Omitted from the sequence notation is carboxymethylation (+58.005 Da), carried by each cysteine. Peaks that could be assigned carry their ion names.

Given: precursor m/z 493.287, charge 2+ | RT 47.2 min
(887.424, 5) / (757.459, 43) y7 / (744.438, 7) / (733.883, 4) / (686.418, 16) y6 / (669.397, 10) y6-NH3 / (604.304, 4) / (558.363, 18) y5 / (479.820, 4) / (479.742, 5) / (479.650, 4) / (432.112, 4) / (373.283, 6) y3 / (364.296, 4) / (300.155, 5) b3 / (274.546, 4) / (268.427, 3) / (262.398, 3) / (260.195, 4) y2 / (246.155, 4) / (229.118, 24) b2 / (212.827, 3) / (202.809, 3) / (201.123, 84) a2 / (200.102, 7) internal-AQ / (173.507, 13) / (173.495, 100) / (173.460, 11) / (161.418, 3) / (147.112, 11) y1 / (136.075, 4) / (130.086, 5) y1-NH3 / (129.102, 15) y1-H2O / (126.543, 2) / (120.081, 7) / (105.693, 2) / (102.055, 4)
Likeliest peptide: DLAQGQLLK
Probability: 99%
Also possible: nothing close
Chemical formula: C43H76N12O14
Monoisotopic mass: 984.5604 Da
Share of listed intensity explained: 54%
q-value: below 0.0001
Order taken from the database: D1-L2, G5-Q6

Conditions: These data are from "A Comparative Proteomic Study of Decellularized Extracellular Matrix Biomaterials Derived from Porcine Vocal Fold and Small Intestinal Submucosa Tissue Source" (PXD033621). The sample material stems from Sus scrofa. Experimental condition: material: vocal fold; treatment: native (not decellularized). Proteins were digested with trypsin. The instrument was Orbitrap Fusion.